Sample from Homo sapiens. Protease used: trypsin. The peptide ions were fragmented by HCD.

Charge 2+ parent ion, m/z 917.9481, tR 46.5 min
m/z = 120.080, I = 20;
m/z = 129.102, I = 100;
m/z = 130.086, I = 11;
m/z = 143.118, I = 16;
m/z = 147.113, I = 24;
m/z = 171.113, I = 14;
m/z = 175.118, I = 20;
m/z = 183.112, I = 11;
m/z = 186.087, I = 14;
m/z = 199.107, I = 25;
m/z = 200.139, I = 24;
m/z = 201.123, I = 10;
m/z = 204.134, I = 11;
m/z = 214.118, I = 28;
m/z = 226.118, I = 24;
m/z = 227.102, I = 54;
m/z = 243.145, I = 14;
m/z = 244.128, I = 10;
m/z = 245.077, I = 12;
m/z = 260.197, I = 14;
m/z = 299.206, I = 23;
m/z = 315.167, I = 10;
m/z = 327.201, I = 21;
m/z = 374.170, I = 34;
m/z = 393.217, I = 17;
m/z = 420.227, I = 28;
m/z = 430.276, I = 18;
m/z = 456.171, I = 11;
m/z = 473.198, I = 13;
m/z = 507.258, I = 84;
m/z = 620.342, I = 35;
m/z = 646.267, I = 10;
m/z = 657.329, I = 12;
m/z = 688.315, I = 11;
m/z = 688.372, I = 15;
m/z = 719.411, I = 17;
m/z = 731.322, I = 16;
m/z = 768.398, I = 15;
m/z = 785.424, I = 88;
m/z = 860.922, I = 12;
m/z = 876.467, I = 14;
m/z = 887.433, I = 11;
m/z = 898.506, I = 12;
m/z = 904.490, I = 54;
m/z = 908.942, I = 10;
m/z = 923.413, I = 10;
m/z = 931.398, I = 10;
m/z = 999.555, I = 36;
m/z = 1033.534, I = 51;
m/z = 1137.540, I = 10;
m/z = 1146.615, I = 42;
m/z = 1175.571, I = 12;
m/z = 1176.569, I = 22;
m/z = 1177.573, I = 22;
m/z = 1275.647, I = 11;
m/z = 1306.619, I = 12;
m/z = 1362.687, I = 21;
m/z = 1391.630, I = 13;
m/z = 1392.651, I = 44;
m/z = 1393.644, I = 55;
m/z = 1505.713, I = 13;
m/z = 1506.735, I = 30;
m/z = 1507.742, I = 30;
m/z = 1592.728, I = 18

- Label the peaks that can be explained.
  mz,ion
147.113,y1+ +K
260.197,y2+ +L
420.227,y3+ +C(cam)
507.258,y4+ +S
620.342,y5+ +I
719.411,y6+ +V
904.490,y8+ +GQ
1033.534,y9+ +E
1146.615,y10+ +L
1275.647,y11+ +E
1362.687,y12+ +S
860.922,y15++ +KDD
243.145,b2+ +(carb)-AK
473.198,b4+ +DD
931.398,b8+
129.102,y1-H2O+
130.086,y1-NH3+
226.118,b2-NH3+
456.171,b4-NH3+
908.942,prec-H2O++

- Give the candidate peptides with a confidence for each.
  (carb)-AKDDSELEGQVISC(cam)LK
How sure: 0.99
Probably mixed in: PEFLEDPSVLTKDKLKSELVANNVTLPAGEQRK (4+, m/z 917.25): b2+ 227.102, b3+ 374.170, y6+ 688.372, b6+ 731.322, y7+ 785.424, y8+ 898.506, y9+ 999.555